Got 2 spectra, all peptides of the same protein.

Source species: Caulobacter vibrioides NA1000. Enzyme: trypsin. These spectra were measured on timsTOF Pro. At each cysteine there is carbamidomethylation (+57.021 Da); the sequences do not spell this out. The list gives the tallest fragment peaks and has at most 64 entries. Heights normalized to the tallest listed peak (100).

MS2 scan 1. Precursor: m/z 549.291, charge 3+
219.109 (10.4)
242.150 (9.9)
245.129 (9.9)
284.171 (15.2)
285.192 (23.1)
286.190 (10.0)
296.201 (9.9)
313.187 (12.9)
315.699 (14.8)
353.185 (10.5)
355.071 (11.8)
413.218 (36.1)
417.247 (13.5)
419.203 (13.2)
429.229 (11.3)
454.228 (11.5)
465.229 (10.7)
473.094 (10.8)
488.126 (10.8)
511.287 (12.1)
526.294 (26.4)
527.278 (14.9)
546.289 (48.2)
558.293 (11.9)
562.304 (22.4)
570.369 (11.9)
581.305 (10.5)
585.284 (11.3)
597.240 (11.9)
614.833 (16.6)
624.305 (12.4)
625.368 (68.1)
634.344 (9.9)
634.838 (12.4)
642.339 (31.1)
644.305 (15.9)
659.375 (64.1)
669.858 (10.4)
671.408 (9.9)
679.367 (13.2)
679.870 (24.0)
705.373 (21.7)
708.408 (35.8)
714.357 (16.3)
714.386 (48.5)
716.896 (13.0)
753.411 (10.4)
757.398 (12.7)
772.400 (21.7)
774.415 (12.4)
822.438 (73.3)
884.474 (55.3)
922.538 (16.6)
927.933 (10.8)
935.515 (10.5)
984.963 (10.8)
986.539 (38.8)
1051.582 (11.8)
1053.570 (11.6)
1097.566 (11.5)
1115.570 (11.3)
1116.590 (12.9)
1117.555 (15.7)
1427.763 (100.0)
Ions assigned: 219.109 b2 | 242.150 int AGL | 284.171 y2 | 313.187 y5 2+ | 413.218 y3 | 526.294 y4 | 558.293 y9 2+ | 614.833 y10 2+ | 625.368 y5 | 634.344 y11-H2O 2+ | 634.838 y11-NH3 2+ | 669.858 y12-H2O 2+ | 705.373 y13-H2O 2+ | 708.408 y6-CH4SO | 714.386 y13 2+ | 772.400 y6 | 922.538 y8-CH4SO | 986.539 y8 | 1051.582 y9-CH4SO | 1097.566 y9-H2O | 1115.570 y9 | 1427.763 y13
Matches: {"AFAAGLETLM(ox)VIEHK": "99%"}

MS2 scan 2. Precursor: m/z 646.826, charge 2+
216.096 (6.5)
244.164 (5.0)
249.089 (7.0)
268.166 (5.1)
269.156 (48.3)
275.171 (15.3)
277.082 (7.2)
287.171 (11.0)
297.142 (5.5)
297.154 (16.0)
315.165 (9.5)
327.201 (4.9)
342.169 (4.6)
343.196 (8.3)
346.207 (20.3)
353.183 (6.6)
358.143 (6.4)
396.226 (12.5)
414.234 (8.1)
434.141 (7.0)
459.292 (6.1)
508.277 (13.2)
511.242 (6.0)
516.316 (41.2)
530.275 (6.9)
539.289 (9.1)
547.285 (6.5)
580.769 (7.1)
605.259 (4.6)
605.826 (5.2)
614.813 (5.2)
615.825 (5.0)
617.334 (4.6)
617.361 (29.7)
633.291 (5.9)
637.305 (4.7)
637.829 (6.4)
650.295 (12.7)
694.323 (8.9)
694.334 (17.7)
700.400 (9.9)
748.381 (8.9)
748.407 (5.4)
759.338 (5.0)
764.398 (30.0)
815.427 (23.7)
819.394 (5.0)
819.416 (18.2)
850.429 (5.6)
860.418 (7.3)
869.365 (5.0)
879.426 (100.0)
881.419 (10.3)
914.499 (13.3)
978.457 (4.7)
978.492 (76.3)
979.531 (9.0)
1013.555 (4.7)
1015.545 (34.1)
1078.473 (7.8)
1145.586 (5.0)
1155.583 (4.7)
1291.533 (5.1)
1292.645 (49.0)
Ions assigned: 216.096 b3 | 249.089 int M(ox)T | 275.171 y2 | 287.171 a4 | 297.154 b4-H2O | 315.165 b4 | 343.196 int GSVV | 346.207 y3 | 396.226 b5-H2O | 414.234 b5 | 459.292 y4 | 511.242 b6-H2O | 516.316 y5 | 530.275 y10-H2O 2+ | 539.289 y10 2+ | 617.361 y6 | 637.829 parent-H2O 2+ | 700.400 y7-CH4SO | 759.338 b8-H2O | 764.398 y7 | 815.427 y8-CH4SO | 879.426 y8 | 914.499 y9-CH4SO | 978.492 y9 | 1292.645 parent
Matches: {"AGSVVDM(ox)TGLAQK": "99%"}

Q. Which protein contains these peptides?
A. 2-oxoacid ferredoxin oxidoreductase Vor (vor, A0A0H3CCR2).

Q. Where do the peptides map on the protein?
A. AFAAGLETLMVIEHK (331-345), AGSVVDMTGLAQK (749-761).

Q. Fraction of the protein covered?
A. In residues: 28 of 1146, or 2%.